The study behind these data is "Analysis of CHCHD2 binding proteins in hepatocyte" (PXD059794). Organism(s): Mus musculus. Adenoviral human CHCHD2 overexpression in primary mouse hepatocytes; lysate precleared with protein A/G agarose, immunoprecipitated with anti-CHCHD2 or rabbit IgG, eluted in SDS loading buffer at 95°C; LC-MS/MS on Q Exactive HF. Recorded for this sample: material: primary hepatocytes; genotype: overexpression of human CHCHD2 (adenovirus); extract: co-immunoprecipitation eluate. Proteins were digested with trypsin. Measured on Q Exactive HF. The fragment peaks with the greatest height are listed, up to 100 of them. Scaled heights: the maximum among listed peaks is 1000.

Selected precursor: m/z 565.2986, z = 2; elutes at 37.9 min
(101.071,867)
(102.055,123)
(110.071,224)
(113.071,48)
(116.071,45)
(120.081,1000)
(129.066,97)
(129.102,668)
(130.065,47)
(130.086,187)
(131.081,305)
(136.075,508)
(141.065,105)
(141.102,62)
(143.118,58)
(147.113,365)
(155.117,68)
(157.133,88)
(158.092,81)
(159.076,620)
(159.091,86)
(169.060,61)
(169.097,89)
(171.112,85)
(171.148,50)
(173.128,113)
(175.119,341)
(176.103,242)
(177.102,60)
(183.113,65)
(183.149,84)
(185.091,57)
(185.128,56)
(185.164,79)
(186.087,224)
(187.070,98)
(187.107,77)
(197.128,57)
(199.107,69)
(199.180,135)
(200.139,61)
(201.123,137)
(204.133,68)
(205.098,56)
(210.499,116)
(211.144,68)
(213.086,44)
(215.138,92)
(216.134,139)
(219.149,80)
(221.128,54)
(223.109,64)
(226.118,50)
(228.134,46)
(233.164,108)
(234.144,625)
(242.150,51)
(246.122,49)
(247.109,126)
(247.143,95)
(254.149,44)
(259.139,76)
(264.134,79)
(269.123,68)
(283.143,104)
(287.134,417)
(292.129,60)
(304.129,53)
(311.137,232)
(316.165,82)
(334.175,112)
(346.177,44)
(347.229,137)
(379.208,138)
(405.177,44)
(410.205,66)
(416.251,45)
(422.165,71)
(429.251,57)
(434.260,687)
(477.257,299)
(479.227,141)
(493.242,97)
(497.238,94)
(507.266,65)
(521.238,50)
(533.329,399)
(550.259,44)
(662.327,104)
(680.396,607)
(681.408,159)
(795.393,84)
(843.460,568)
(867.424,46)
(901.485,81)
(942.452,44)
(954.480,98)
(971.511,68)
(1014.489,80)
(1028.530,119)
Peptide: TGQYFVSISK (prob. 99%)
Share of listed intensity explained: 67%
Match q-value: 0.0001
Protein's organism: Mus musculus
Peak identities: imm Q = 101.071; imm F = 120.081; y1-H2O = 129.102; y1-NH3 = 130.086; a2 = 131.081; imm Y = 136.075; b2-H2O = 141.065; y1 = 147.113; int. GQ-CO = 158.092; b2 = 159.076; int. VS-H2O = 169.097; int. SI-CO = 173.128; int. SI-H2O = 183.113; int. GQ = 186.087; int. VS = 187.107; int. SI = 201.123; y2-H2O = 216.134; int. FV-CO = 219.149; y2 = 234.144; int. FV = 247.143; a3 = 259.139; int. QY-CO = 264.134; b3-H2O = 269.123; int. YF-CO = 283.143; b3 = 287.134; int. QY = 292.129; int. YF = 311.137; int. FVS-H2O = 316.165; int. FVS = 334.175; y3 = 347.229; int. YFV = 410.205; y4-H2O = 416.251; y4 = 434.260; y8-H2O++ = 477.257; int. YFVS = 497.238; y5 = 533.329; y6 = 680.396; y7 = 843.460; y8 = 971.511